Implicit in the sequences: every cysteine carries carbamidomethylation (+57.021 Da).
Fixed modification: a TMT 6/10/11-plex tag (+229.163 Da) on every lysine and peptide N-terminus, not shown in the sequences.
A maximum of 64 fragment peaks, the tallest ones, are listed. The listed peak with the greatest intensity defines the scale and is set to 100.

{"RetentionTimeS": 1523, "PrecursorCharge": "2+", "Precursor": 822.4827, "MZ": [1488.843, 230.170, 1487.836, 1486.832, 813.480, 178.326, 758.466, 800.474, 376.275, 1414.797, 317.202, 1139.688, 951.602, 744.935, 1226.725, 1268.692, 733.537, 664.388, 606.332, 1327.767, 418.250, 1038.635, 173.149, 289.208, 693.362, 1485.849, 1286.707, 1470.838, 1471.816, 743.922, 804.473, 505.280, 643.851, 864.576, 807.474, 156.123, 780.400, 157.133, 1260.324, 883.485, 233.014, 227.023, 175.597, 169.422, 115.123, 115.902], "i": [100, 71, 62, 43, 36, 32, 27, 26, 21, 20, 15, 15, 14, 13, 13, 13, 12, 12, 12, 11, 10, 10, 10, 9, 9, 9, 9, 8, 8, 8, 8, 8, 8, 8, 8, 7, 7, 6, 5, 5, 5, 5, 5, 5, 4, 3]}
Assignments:
mz,ion
376.28,y1 +K
733.54,y2 +K
864.58,y3 +M
951.60,y4 +S
1038.64,y5 +S
1139.69,y6 +T
1226.73,y7 +S
1327.77,y8 +T
664.39,y8^2
317.20,b1 +S
418.25,b2 +T
505.28,b3 +S
606.33,b4 +T
693.36,b5 +S
780.40,b6 +S
1268.69,b8 +MK
289.21,a1
813.48,precursor-18^2
230.17,cleaved tag
Best candidate: STSTSSMKK
Estimated probability: 99%
Modified residues: only the fixed ones
Mass error: -1.5 ppm
Intensity explained: 41%
Cleavages seen: 8 of 8
Measured neutral mass: 1642.951 Da
Order not shown by the fragments: none

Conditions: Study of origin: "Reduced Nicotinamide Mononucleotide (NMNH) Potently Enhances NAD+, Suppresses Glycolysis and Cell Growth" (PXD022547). Derived from Homo sapiens. The sample: material: cultured cells. Proteins were subjected to digestion with trypsin. Fragment spectra were generated by HCD and measured on Orbitrap Fusion Lumos.